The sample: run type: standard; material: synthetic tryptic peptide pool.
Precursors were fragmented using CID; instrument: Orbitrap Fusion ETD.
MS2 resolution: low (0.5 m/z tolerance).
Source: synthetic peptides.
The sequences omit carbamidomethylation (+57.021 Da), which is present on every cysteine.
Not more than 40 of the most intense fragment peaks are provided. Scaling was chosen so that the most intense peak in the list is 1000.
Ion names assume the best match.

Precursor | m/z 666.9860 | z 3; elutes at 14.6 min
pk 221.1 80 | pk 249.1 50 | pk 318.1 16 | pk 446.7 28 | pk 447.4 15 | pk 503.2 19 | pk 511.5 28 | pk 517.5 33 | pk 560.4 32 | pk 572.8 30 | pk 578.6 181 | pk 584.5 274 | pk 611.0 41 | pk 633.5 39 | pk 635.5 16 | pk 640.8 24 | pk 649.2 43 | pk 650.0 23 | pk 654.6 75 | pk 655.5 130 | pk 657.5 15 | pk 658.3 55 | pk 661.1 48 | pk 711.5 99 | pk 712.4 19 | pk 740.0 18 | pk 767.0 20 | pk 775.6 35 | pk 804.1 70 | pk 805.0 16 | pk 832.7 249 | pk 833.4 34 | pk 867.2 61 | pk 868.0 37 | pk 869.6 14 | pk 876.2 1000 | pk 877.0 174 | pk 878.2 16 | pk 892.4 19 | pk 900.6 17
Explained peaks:
658.3,y6
446.7,y8++
611.0,y11++
654.6,y12++
711.5,y13++
775.6,y14++
517.5,y14+++
804.1,y15++
832.7,y16++
876.2,y17++
584.5,y17+++
633.5,y18+++
249.1,b2
221.1,a2
661.1,precursor-H2O+++
Candidates:
1. TFSGGQNSTNLPHGHSTTR | 0.99
Modified residues: none; Calculated mass: 1997.9304 Da; Bonds covered: 10 of 18; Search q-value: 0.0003; Neutral mass: 1997.936 Da; Order not shown by the fragments: T9-L11, P12-H13, G14-R19